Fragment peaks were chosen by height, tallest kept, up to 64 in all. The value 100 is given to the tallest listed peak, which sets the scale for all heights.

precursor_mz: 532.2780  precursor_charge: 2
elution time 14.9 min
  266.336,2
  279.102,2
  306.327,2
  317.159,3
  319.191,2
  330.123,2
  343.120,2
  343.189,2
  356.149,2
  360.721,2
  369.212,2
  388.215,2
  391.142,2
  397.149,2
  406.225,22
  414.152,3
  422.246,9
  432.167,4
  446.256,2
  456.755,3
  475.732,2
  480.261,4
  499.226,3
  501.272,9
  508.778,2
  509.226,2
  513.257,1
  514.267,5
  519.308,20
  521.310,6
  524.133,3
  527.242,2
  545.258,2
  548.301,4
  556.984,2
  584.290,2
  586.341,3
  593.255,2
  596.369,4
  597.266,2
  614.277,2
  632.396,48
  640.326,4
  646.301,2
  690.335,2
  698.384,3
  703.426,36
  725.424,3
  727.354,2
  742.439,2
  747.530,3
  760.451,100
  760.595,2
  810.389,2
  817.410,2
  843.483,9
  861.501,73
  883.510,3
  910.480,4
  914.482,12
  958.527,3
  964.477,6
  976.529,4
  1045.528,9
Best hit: SDTGALISTAK (0.99)
Error: -13.4 ppm
Explained intensity: 73%
Cleavages seen: 8 of 10
Organism: Periconia digitata
Precursor neutral mass: 1062.541 Da
Residues the ladder does not order: T9-K11
Fragment ions: y3 (319.191), b4-H2O (343.120), y4-H2O (388.215), y4 (406.225), b5-H2O (414.152), y9-H2O++ (422.246), b5 (432.167), y10-NH3++ (480.261), y5 (519.308), b6-H2O (527.242), b6 (545.258), y6 (632.396), b7-H2O (640.326), y7 (703.426), b8-H2O (727.354), y8-H2O (742.439), y8 (760.451), y9-H2O (843.483), y9 (861.501), y10-H2O (958.527), y10 (976.529)

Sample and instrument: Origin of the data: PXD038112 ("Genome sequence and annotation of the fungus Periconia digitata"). Source organism: Periconia digitata. Sample details: strain: Y3 (CNCM I-4278); material: mycelium. Proteolysis: trypsin. Tandem mass spectra were obtained on timsTOF Pro.